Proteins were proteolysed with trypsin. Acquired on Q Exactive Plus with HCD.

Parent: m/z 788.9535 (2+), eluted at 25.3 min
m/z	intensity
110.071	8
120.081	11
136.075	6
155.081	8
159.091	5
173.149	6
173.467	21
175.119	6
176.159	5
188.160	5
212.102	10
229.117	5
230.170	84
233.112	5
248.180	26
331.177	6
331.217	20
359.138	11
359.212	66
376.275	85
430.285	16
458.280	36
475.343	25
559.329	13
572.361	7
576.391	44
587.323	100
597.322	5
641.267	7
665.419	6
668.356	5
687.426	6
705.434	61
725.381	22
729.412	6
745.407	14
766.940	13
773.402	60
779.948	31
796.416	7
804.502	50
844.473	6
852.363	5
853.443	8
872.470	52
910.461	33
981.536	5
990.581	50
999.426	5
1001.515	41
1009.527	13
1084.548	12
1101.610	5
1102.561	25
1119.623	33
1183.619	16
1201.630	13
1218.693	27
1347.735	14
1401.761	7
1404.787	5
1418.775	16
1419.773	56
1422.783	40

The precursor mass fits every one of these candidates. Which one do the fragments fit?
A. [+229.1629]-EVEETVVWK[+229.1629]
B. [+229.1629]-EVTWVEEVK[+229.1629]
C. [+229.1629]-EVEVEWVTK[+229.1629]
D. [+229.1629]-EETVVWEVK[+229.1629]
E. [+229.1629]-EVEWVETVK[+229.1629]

(E)
Matched fragment ions of the b and y series: 8 for A, 11 for B, 10 for C, 6 for D and 16 for E.

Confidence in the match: confident
Marked peaks:
376.275  y1
475.343  y2
576.391  y3
705.434  y4
804.502  y5
990.581  y6
1119.623  y7
1218.693  y8
359.212  b1
458.280  b2
587.323  b3
773.402  b4
872.470  b5
1001.515  b6
1102.561  b7
1201.630  b8
687.426  y4-H2O
1101.610  y7-H2O
1084.548  b7-H2O
1183.619  b8-H2O
331.217  a1
430.285  a2
559.329  a3
745.407  a4
844.473  a5
779.948  precursor-H2O++
229.117  internal VE
159.091  imm. W
230.170  whole tag